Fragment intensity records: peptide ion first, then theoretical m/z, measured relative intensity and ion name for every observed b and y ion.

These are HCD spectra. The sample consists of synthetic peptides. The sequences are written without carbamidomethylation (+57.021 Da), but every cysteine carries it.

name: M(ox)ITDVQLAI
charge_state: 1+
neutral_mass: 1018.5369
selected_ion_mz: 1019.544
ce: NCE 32
peak_list:
- [203.1390, 4, "y(2)"]
- [261.1267, 75, "b(2)"]
- [362.1744, 34, "b(3)"]
- [477.2014, 100, "b(4)"]
- [576.2698, 45, "b(5)"]
- [704.3284, 28, "b(6)"]
- [817.4124, 16, "b(7)"]

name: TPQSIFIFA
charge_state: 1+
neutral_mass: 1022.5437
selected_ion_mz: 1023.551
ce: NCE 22
peak_list:
- [327.1663, 3, "b(3)"]
- [414.1983, 9, "b(4)"]
- [497.2758, 2, "y(4)"]
- [527.2824, 32, "b(5)"]
- [674.3508, 52, "b(6)"]
- [787.4349, 100, "b(7)"]
- [825.4505, 4, "y(7)"]
- [922.5033, 2, "y(8)"]
- [934.5033, 43, "b(8)"]

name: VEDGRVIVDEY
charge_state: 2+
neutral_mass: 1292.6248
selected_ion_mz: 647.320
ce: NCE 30
peak_list:
- [182.0812, 91, "y(1)"]
- [229.1183, 48, "b(2)"]
- [311.1237, 11, "y(2)"]
- [328.6718, 4, "b(6)^2"]
- [344.1452, 23, "b(3)"]
- [385.2138, 11, "b(7)^2"]
- [426.1507, 10, "y(3)"]
- [434.7480, 4, "b(8)^2"]
- [492.2614, 17, "b(9)^2"]
- [525.2191, 4, "y(4)"]
- [557.2678, 16, "b(5)"]
- [656.3362, 21, "b(6)"]
- [769.4203, 79, "b(7)"]
- [868.4887, 78, "b(8)"]
- [950.4942, 12, "y(8)"]
- [983.5156, 100, "b(9)"]
- [1065.5211, 51, "y(9)"]
- [1112.5582, 64, "b(10)"]
- [1194.5637, 15, "y(10)"]